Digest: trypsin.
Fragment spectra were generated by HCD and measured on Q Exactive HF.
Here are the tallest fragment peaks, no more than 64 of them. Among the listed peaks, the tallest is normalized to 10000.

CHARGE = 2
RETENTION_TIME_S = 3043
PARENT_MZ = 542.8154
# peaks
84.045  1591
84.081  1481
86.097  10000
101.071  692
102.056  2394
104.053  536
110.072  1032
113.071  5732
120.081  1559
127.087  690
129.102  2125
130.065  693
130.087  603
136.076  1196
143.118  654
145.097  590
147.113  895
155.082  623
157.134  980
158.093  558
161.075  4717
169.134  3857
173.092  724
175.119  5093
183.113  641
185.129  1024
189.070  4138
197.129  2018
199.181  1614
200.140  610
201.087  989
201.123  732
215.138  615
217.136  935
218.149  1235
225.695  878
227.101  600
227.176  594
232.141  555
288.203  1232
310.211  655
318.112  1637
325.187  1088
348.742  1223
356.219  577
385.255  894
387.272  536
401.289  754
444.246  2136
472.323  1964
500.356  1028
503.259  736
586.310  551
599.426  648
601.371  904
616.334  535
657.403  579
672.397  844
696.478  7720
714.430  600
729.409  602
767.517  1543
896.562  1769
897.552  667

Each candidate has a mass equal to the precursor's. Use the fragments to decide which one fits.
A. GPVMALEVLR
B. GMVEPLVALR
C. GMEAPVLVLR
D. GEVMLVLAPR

Selected: C, GMEAPVLVLR. Counting the matched b and y ions gives 4 for A, 4 for B, 11 for C and 1 for D.

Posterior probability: 99%
Peak labels:
ion	m/z
imm E-H2O	84.045
imm L/I	86.097
imm E	102.056
imm M	104.053
y1-NH3	158.093
a2	161.075
int PV-CO	169.134
int EA-CO	173.092
y1	175.119
b2	189.070
int PV	197.129
int EA	201.087
y2	288.203
int PVL	310.211
b3	318.112
y6++	348.742
y3	387.272
y4	500.356
y5	599.426
y6	696.478
y7	767.517
y8	896.562